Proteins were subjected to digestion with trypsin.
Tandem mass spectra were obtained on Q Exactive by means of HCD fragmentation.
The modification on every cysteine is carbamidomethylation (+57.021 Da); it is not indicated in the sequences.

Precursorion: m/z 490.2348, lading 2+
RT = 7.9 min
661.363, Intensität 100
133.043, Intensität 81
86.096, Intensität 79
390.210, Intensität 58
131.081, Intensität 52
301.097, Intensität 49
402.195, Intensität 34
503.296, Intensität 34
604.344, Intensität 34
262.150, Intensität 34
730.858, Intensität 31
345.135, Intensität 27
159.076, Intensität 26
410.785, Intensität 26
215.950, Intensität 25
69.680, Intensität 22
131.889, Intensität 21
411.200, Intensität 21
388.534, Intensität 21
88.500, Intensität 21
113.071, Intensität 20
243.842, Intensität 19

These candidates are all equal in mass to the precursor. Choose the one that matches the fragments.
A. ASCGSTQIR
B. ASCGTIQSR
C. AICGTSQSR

B, i.e. ASCGTIQSR. In terms of matched b and y ions, the counts are 4 for A, 7 for B and 2 for C.

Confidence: very strong
Ion assignments: 262.15 [y2]; 390.21 [y3]; 503.30 [y4]; 604.34 [y5]; 661.36 [y6]; 411.20 [y7(2+)]; 159.08 [b2]; 402.20 [y7-H2O(2+)]; 301.10 [b3-H2O]; 131.08 [a2]; 86.10 [imm(L/I)]; 133.04 [imm(C(cam))]